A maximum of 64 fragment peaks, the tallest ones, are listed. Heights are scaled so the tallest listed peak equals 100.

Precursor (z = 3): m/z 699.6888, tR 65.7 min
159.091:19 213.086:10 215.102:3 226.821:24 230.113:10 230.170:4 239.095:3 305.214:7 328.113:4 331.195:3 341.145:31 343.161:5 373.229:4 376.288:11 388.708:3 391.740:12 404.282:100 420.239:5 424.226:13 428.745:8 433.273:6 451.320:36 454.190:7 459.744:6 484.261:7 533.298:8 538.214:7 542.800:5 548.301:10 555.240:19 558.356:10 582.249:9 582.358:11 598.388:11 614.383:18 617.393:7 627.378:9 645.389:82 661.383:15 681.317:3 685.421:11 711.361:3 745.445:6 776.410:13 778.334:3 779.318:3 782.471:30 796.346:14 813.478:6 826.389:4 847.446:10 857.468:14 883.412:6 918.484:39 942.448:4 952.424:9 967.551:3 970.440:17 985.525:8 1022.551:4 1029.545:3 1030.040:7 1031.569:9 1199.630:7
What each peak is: 451.320 y1; 598.388 y2; 813.478 y4; 433.273 b1; 711.361 b3; 826.389 b4; 883.412 b5; 970.440 b6; 952.424 b6-H2O; 942.448 a6; 159.091 imm(W); 305.214 tag ion
Candidates, best first:
#1 (+304.21)-QYDDGSWQNTFK(+304.21) - 90%
Formula: C82[13C]14H139N19[15N]4O29
Theoretical neutral mass: 2096.0460 Da
Bond coverage: 8 of 11
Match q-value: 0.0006

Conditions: Proteins were subjected to digestion with trypsin. Run on Orbitrap Fusion Lumos.